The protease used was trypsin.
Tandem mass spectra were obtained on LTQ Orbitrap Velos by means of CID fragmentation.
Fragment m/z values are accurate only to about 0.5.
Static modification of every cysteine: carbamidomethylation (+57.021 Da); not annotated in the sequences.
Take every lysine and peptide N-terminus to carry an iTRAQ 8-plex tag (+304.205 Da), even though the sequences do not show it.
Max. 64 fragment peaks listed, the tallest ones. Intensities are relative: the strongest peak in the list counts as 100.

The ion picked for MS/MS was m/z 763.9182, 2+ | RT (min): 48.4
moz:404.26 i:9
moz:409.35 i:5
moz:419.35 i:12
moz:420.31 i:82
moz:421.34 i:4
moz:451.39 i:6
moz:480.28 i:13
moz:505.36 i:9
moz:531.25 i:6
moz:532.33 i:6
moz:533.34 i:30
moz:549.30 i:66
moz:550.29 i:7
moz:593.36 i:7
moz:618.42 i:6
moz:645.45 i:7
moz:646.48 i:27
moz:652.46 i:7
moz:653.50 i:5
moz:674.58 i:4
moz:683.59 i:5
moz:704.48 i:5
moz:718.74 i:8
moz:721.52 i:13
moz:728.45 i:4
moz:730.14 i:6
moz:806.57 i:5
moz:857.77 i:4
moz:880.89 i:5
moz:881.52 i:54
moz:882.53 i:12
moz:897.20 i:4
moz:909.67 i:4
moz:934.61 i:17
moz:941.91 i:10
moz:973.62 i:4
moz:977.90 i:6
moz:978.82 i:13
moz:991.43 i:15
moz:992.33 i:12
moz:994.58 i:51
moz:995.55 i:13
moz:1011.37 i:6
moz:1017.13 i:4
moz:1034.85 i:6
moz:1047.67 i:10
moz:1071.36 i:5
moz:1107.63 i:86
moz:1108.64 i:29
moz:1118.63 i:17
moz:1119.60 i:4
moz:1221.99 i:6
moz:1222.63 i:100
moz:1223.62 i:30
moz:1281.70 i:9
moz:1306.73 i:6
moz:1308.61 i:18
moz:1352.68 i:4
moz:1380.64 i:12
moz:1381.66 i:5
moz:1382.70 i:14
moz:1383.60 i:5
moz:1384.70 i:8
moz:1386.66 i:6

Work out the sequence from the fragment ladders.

Precursor record: m/z 763.9182 | charge 2+ | neutral mass 1525.822 Da.

y series | from C-terminus | start H2O + H+ (19.018):
y ion 409.35: +390.33 = a gap, left open
y ion 480.28: +70.93 = A
y ion 593.36: +113.08 = L/I
y ion 721.52: +128.16 = Q
y ion 881.52: +160.00 = C(+57.02)
y ion 994.58: +113.06 = L/I
y ion 1107.63: +113.05 = L/I
The gap from the last y ion to the whole peptide (MH+) is 419.20, which corresponds to D with the terminal +304.21

Take a proton (1.007) as the start and read the b series from the N-terminus:
b1 420.31: +419.30 = D with the terminal +304.21
b2 533.34: +113.03 = L/I
b3 646.48: +113.14 = L/I
b4 806.57: +160.09 = C(+57.02)
b5 934.61: +128.04 = Q
b6 1047.67: +113.06 = L/I
b7 1118.63: +70.96 = A
b8 1281.70: +163.07 = Y
b9 1352.68: +70.98 = A
From the last b ion up to MH+ less water: 156.14 = R

The matched peptide reads DIICQIAYAR and has a calculated mass of 1525.823 Da. The steps do not tell L from I, so the letters chosen there are not shown by the ladders.

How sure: near certain
Peak labels: y9 = 1107.63, b1 = 420.31, y7 = 881.52, y8 = 994.58, b2 = 533.34, y9 iso1 = 1108.64, b3 = 646.48, b5 = 934.61, b7 = 1118.63, y8 iso1 = 995.55, y4 = 480.28, y6 = 721.52, y7 iso1 = 882.53, b6 = 1047.67, a2 = 505.36, b8 = 1281.70, y5 = 593.36, a3 = 618.42, y3 = 409.35, b4 = 806.57, y6-NH3 = 704.48, b7 iso1 = 1119.60, b1 iso1 = 421.34, b9 = 1352.68